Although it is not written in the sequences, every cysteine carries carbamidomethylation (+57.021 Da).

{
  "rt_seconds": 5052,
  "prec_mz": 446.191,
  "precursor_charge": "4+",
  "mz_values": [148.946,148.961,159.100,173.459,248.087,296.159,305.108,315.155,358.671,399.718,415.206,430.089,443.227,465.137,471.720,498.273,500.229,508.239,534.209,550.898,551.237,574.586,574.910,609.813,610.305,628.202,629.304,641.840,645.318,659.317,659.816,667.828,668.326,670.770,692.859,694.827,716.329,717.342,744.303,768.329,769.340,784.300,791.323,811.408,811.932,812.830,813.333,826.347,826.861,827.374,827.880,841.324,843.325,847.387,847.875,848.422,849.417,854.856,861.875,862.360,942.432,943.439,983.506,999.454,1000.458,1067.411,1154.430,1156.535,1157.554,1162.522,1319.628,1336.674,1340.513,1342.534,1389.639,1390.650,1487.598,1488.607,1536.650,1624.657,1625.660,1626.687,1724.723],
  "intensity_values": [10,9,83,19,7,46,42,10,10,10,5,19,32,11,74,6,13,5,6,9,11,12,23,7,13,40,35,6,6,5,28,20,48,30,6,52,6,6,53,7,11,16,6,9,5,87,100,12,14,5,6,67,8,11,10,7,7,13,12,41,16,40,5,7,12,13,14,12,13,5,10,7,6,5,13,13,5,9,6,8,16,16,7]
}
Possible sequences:
1. DDGCYRGEPSWFHR (confident)
Elemental formula: C77H104N24O24S
Bond coverage: 12 of 13
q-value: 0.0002
From protein: Transgelin-3 (Tagln3, Q9R1Q8)
Location: 140-153
Protein's organism: Mus musculus
Observed mass: 1780.735 Da
Order not fixed by the main ion series: E8-P9
What each peak is: {"z1": 159.100, "c2": 248.087, "z2": 296.159, "c3": 305.108, "z4^2": 315.155, "z5^2": 358.671, "z3": 443.227, "c4": 465.137, "z7^2": 471.720, "z8^2": 500.229, "c9^2": 534.209, "z13^3": 550.898, "z13^3 M+1": 551.237, "c5": 628.202, "z4": 629.304, "z10^2": 659.816, "c11^2": 670.770, "z5": 716.329, "z5+H": 717.342, "c12^2": 744.303, "z12^2": 768.329, "c6": 784.300, "c13^2": 812.830, "c13^2 M+1": 813.333, "c7": 841.324, "z7": 942.432, "z7+H": 943.439, "z8": 999.454, "z8+H": 1000.458, "c9": 1067.411, "z10+H": 1319.628, "c11": 1340.513, "c12": 1487.598, "c12 M+1": 1488.607, "c13": 1624.657}

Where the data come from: The sample is from Mus musculus. Cross-linking mass spectrometry with the MS-cleavable cross-linker DSSO was used to map protein-protein interactions and complex architecture in synaptosome and microsome fractions from mouse hippocampus and cerebellum. Each preparation was fractionated by strong cation exchange and the later, higher-charged fractions were analysed by LC-MS. Experimental condition: run type: fraction series; strain: C57BL/6; material: hippocampus; extract: synaptosome fraction; treatment: DSSO cross-linking; fraction: SCX fraction 19. Peptides were produced with trypsin as the protease. Recorded with ETD fragmentation (instrument: LTQ Orbitrap Elite).